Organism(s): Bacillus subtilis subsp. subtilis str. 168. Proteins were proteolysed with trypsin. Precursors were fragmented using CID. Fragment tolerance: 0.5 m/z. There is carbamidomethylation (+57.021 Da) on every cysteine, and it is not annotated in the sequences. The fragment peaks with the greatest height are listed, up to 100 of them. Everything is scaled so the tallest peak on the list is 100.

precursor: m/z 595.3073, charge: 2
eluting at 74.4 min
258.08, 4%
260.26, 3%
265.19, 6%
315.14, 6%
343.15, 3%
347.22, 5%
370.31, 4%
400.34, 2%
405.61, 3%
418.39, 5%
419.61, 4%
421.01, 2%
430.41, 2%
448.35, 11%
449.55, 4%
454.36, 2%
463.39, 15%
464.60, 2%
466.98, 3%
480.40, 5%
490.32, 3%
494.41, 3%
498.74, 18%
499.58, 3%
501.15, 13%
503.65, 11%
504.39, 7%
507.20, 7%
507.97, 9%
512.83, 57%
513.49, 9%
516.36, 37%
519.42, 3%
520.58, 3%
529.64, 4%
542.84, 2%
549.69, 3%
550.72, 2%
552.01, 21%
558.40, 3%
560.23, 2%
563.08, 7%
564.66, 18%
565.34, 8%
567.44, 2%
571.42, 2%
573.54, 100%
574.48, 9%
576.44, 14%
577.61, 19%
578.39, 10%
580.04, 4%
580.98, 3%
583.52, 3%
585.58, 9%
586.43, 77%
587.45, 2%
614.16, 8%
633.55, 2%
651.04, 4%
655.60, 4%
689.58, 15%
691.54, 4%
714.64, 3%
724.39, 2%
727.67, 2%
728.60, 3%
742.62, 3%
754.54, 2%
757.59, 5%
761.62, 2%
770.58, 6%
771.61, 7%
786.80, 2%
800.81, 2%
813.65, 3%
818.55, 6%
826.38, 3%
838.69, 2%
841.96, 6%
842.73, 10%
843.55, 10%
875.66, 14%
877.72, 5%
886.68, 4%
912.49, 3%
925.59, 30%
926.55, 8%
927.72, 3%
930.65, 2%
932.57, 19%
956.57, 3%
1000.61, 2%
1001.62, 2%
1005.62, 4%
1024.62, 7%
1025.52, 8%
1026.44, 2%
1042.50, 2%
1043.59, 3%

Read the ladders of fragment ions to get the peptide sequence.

Precursor (2+) at m/z 595.3073: neutral mass 1188.600 Da.

y ions, from the C-terminus, starting at water plus a proton (19.018):
y2 260.26: +241.24 = possibly K/Q + L/I (order not shown)
y3 347.22: +86.96 = S
y4 448.35: +101.13 = T
y5 576.44: +128.09 = K/Q
y6 689.58: +113.14 = L/I
y7 818.55: +128.97 = E
y8 875.66: +57.11 = G
y9 932.57: +56.91 = G
From: last y ion; to: whole peptide (MH+); difference: 257.04 = possibly A + W, or C(+57.02) + P, or E + K/Q, or R + T (order not shown)

b ions, from the N-terminus, starting at a proton (1.007):
b2 258.08: +257.07 = possibly A + W, or C(+57.02) + P, or E + K/Q, or R + T (order not shown)
b3 315.14: +57.06 = G
b? 501.15: +186.01 = possibly W, or A + D, or E + G, or S + V (order not shown)
b? 614.16: +113.01 = L/I
b? 930.65: +316.49 = possibly C(+57.02) + R (order not shown)
b? 1043.59: +112.94 = L/I
What remains between the final b ion and the whole peptide (MH+, less water)? 128.01 = K/Q

So far the sequence reads [257.07]GGEL(K/Q)TSL(K/Q), with masses in place of the unread parts. L = Leu or Ile.

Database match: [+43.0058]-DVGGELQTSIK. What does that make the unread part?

Gap 257.07 -> [+43.0058]-DV (257.101)
Calculated mass 1188.599 Da; observed 1188.600 Da.

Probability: 85%
Peak identities: precursor-H2O++ (586.43), y10++ (516.36), y9 (932.57), y6 (689.58), y5 (576.44), y8 (875.66), b5 (501.15), y4 (448.35), b10-H2O (1025.52), b6 (614.16), b3 (315.14), y7 (818.55), y3 (347.22), b2 (258.08), y4 isotope (449.55), b10 (1043.59), b9-H2O (912.49), b8-NH3 (826.38), y2 (260.26), y5-H2O (558.40), b7-H2O (724.39), b9 (930.65)